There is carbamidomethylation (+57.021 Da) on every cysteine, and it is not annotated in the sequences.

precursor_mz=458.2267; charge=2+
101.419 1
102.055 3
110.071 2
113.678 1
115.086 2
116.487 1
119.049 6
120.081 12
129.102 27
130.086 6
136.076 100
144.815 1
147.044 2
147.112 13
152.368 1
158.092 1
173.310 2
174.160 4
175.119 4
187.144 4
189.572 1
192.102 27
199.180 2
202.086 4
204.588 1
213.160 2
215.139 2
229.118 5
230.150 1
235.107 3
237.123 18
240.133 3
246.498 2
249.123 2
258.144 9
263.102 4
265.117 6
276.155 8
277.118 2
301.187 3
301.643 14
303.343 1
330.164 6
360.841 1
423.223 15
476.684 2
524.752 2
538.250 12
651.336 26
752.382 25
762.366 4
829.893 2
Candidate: YTLDFEK 0.99
Mods: none; Calculated monoisotopic mass: 914.4385 Da; Precursor mass error: +0.3 ppm; Intensity explained: 75%; Bond coverage: 6 of 6; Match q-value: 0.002; Measured neutral mass: 914.439 Da
Labelled peaks: 102.055 (immonium E) | 120.081 (immonium F) | 129.102 (y(1)-H2O) | 130.086 (y(1)-NH3) | 136.076 (immonium Y) | 147.112 (y(1)) | 187.144 (int(TL-CO)) | 215.139 (int(TL)) | 229.118 (int(LD)) | 235.107 (int(DF-CO)) | 237.123 (a(2)) | 249.123 (int(FE-CO)) | 258.144 (y(2)-H2O) | 263.102 (int(DF)) | 265.117 (b(2)) | 276.155 (y(2)) | 277.118 (int(FE)) | 330.164 (int(TLD)) | 423.223 (y(3)) | 538.250 (y(4)) | 651.336 (y(5)) | 752.382 (y(6))

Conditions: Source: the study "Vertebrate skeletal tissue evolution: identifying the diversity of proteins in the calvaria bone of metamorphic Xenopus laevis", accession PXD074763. The sample was prepared from Xenopus laevis. Conditions of this sample: material: calvaria bone (frontoparietal); time: stage NF60 (metamorphic tadpole). Proteins were subjected to digestion with trypsin. The peptides were measured on Q Exactive HF-X. These are deconvoluted peaks, so an ion of higher charge, the precursor included, can appear at its 1+ m/z.